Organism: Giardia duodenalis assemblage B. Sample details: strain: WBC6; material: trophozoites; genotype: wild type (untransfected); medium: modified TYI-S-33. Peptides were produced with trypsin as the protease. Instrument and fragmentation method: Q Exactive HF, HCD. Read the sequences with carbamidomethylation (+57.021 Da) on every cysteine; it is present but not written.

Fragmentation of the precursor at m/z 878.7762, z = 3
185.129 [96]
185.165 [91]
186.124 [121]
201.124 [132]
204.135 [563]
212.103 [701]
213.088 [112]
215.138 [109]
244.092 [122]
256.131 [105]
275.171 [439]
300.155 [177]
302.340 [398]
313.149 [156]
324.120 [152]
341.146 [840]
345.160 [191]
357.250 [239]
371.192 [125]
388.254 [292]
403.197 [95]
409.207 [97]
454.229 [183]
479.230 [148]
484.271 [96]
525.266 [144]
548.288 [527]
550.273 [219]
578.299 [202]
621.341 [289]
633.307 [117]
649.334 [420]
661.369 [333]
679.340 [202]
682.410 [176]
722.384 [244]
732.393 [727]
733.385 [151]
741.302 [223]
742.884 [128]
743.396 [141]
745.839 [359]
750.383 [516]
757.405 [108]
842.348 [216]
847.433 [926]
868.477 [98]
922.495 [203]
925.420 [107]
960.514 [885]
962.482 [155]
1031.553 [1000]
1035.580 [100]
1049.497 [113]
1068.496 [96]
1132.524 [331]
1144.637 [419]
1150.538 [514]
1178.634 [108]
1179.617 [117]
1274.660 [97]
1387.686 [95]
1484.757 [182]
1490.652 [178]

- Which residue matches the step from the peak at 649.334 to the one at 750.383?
  A gap of 101.049 fits threonine (T), residue mass 101.048.

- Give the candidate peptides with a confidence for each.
  1) APSFFVTPDSTPNELALDALCLAGK (firm)

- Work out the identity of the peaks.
  LA internal 185.129
y2-H2O 186.124
VT internal 201.124
y2 204.135
PN internal 212.103
PD internal 213.088
NE internal 244.092
b3 256.131
y3 275.171
ALD internal 300.155
TPN internal 313.149
PNE internal 341.146
ALC internal 345.160
ALDA internal 371.192
y4 388.254
b4 403.197
PNEL internal 454.229
PSFF internal 479.230
PNELA internal 525.266
y5 548.288
b5 550.273
PSFFV internal 578.299
a6 621.341
b6 649.334
y6 661.369
PSFFVT internal 679.340
a7 722.384
y7 732.393
y14(2+) 742.884
b7 750.383
b8 847.433
y9 960.514
y10 1031.553
b10 1049.497
b11-H2O 1132.524
y11 1144.637
b11 1150.538
y14 1484.757
b14 1490.652